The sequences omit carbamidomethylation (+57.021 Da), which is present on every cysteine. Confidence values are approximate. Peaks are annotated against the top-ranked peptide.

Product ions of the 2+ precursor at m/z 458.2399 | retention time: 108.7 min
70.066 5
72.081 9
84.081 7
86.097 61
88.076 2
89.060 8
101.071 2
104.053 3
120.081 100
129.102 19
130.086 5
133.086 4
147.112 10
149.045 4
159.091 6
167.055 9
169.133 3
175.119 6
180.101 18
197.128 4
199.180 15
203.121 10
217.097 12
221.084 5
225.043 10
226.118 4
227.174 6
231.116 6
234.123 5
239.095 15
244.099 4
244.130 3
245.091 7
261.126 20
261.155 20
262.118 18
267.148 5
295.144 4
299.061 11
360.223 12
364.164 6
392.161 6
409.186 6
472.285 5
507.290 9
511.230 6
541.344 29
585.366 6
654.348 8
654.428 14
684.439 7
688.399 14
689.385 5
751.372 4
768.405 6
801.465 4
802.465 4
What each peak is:
72.081	immonium V
84.081	immonium K-NH3
120.081	immonium F
129.102	y1-H2O
130.086	y1-NH3
147.112	y1
234.123	a2
244.130	y2-NH3
245.091	b2-NH3
261.155	y2
262.118	b2
360.223	y3
392.161	b3-NH3
409.186	b3
507.290	y4
751.372	y6-NH3
768.405	y6
First choice: FNFFVNK, very high, 99%
Mods: none
Formula: C46H62N10O10
Precursor mass error: +0.2 ppm
Matched intensity: 40%
Cleavages seen: 6 of 6
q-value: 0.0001
Protein: U3 small nucleolar RNA-associated protein 25 homolog (UTP25, Q68CQ4)
Position in protein: 595-601
Organism: Homo sapiens
Observed mass: 914.465 Da
Residues whose order the peaks leave open: none

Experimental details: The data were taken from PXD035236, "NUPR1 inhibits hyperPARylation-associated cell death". Species: Homo sapiens. Recorded for this sample: strain: MiaPaCa-2; material: cell lysate immunoprecipitate; genotype: Flag-NUPR1 overexpression; treatment: control (complete DMEM); time: 24 h; extract: anti-Flag immunoprecipitation. Proteolytic enzyme: trypsin. Instrument: Q Exactive Plus, HCD.